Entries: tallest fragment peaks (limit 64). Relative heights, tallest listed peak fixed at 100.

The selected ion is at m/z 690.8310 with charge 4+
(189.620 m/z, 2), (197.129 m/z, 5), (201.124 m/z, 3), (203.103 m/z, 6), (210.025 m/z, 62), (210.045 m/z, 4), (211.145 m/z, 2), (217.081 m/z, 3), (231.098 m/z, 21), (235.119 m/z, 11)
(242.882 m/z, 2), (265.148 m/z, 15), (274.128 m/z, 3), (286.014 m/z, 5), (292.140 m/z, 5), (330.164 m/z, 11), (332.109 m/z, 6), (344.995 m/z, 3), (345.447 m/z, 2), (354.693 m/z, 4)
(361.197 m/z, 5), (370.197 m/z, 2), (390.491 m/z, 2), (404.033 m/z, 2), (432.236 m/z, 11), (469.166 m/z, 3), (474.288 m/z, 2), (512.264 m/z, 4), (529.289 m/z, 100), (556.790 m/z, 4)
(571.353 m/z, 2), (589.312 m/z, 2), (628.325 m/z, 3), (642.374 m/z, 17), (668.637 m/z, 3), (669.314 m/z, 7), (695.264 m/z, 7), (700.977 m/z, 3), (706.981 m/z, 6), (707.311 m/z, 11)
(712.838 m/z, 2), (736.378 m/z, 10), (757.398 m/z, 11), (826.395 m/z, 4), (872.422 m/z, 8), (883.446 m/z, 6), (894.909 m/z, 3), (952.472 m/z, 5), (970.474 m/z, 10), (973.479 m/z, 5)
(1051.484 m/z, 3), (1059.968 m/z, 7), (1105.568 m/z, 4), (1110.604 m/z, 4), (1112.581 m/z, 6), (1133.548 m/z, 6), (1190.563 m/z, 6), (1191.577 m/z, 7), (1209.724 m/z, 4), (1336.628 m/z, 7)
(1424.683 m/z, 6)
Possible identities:
* FGDRLFFSYGPHPEHTDDIPAWR (prob. 0.99)
Formula: C129H174N34O35
Intensity explained: 63%
Bonds covered: 14 of 22
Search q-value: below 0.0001
Protein: DNA photolyase, putative (LtaPh_0903600, A0A640K9A1)
Position in protein: 798-820
Interpreted peaks: 211.145: internal-IP, 217.081: internal-TD, 235.119: internal-PH, 265.148: y4^2, 292.140: internal-GPH, 332.109: internal-TDD, 361.197: y2, 370.197: y6-18^2, 432.236: y3, 469.166: internal-HTDD, 512.264: y4-17, 529.289: y4, 589.312: b5, 642.374: y5, 668.637: b17^3, 695.264: internal-PEHTDD, 706.981: b18^3, 707.311: b18^3 13C, 712.838: b12^2, 736.378: b6, 757.398: y6, 872.422: y7, 883.446: b7, 952.472: b8-18, 970.474: b8, 973.479: y8, 1059.968: b18^2, 1133.548: b9, 1190.563: b10, 1191.577: b10 13C, 1336.628: y11, 1424.683: b12

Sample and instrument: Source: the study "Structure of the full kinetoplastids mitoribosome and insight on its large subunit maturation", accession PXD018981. The study covers Leishmania tarentolae and Trypanosoma cruzi cruzi. Cleavage enzyme: trypsin. How were the spectra acquired? On Q Exactive, using HCD.